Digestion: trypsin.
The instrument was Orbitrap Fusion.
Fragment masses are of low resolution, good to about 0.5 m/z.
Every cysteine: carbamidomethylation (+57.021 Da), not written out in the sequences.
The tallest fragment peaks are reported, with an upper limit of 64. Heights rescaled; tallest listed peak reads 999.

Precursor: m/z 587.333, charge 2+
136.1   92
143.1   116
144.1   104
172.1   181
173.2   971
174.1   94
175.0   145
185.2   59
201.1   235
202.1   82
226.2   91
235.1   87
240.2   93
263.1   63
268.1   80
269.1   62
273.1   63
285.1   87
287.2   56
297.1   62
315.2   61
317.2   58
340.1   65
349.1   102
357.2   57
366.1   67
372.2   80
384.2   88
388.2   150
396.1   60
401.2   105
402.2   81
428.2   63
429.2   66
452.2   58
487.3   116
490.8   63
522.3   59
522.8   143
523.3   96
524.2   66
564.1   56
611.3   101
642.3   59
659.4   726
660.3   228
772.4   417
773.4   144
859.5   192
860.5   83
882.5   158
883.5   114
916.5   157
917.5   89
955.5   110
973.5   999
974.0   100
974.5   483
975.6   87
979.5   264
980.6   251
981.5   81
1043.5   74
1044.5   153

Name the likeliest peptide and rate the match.
AESLLNSGKVR
P(correct): 99%

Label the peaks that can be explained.
ion	m/z
a2	173.2
y1	175.0
b2	201.1
y3-H2O or b4-NH3	384.2
b4	401.2
y9++	487.3
b6-NH3	611.3
y6-H2O	642.3
y6	660.3
b8	772.4
y7	773.4
b9-H2O	882.5
y9-H2O	955.5
y9	973.5

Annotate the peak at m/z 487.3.
The m/z 487.3 peak is y9++, meaning the last 9 residues (SLLNSGKVR), charge 2+.

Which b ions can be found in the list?
b2, b4 and b8.

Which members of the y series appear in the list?
y1, y6, y7 and y9.